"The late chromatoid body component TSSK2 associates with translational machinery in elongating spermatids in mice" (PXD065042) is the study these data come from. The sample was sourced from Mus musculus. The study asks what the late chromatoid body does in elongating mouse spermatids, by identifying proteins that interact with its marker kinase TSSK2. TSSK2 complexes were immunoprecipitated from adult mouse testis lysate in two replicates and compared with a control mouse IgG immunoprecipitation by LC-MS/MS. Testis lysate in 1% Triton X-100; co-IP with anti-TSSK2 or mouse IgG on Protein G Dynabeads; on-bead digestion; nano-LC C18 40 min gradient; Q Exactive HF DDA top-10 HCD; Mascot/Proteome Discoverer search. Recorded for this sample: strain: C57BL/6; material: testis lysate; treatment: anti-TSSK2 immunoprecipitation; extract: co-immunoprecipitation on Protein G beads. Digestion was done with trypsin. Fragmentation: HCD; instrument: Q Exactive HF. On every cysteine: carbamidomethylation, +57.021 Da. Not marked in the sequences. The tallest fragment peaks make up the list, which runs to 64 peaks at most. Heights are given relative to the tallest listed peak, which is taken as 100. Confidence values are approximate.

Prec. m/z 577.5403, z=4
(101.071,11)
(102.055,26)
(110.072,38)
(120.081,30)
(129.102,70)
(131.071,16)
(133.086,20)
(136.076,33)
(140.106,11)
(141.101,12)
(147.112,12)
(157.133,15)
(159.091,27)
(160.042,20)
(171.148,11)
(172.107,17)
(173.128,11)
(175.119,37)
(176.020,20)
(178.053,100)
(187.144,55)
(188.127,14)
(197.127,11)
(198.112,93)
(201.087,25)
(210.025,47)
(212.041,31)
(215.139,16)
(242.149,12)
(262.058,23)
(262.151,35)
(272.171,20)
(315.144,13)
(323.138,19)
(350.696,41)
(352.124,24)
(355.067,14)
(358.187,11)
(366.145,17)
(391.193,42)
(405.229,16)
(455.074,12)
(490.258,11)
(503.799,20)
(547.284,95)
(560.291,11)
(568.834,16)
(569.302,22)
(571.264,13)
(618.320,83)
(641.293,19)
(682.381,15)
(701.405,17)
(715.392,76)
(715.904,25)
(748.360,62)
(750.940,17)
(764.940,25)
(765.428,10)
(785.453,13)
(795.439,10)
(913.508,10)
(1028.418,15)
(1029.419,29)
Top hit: TIWQSKEIHEAGDPPAGVESR
Assignment confidence: good, 90%
PTMs: none; Molecular formula: C100H155N29O34; Error: +1.3 ppm; Intensity explained: 32%; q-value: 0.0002; Protein match: Testis-specific serine kinase substrate (Tsks, O54887); Residues: 8-28; Protein's organism: Mus musculus; Neutral mass: 2306.132 Da; Order not fixed by the main ion series: T1-I2, W3-D13
Fragment ions: {"101.071": "imm. Q", "102.055": "imm. E", "110.072": "imm. H", "159.091": "imm. W", "175.119": "y1", "187.144": "a2", "197.127": "b2-18", "215.139": "b2", "262.151": "y2", "358.187": "y7(2+)", "391.193": "y3", "490.258": "y4", "547.284": "y5", "618.320": "y6", "748.360": "b13(2+)"}